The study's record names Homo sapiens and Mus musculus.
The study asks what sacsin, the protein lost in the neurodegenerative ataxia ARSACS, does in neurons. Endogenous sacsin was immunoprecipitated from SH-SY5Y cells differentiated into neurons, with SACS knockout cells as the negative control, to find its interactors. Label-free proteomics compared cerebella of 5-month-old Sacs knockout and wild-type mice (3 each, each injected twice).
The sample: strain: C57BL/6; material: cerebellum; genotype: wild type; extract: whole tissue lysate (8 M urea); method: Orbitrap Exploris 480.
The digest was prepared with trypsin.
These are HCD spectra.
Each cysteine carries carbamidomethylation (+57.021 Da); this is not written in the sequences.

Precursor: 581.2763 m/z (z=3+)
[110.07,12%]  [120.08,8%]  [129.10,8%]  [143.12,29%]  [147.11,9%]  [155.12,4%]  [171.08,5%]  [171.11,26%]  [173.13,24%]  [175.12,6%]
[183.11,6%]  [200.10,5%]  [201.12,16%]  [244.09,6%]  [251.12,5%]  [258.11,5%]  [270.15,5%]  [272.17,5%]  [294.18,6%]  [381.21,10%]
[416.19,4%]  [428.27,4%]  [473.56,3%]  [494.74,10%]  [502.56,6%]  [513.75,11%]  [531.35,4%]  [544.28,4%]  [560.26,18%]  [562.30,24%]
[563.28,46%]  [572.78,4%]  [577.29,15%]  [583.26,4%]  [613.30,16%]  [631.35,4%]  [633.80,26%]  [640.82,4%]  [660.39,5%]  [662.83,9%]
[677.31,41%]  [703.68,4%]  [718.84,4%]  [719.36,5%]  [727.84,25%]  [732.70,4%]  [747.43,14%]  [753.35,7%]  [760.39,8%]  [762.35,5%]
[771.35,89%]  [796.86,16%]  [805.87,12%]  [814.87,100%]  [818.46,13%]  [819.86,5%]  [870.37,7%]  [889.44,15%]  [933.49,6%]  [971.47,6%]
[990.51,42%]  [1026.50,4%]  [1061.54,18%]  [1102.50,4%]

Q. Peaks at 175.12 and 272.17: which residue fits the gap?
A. Delta = 97.05; match: proline (P) (residue mass 97.05).

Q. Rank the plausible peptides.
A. {"LSSTSFMSEQSERPR": 0.99}

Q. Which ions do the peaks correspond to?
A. [(120.08, "Imm-F"), (173.13, "a(2)"), (175.12, "y(1)"), (183.11, "b(2)-H2O"), (201.12, "b(2)"), (258.11, "int EQ"), (270.15, "b(3)-H2O"), (272.17, "y(2)"), (428.27, "y(3)"), (494.74, "y(8)++"), (560.26, "y(9)++"), (633.80, "y(10)++"), (677.31, "y(11)++"), (718.84, "y(12)-H2O++"), (727.84, "y(12)++"), (762.35, "y(13)-H2O++"), (771.35, "y(13)++"), (805.87, "y(14)-H2O++"), (814.87, "y(14)++"), (1102.50, "y(9)-NH3")]
Looks chimeric with: QSAERNSNLVGAAHEELQQSR, 4+, precursor 581.79. Ions: y(5) 631.35, y(6) 760.39, y(7) 889.44, y(8) 1026.50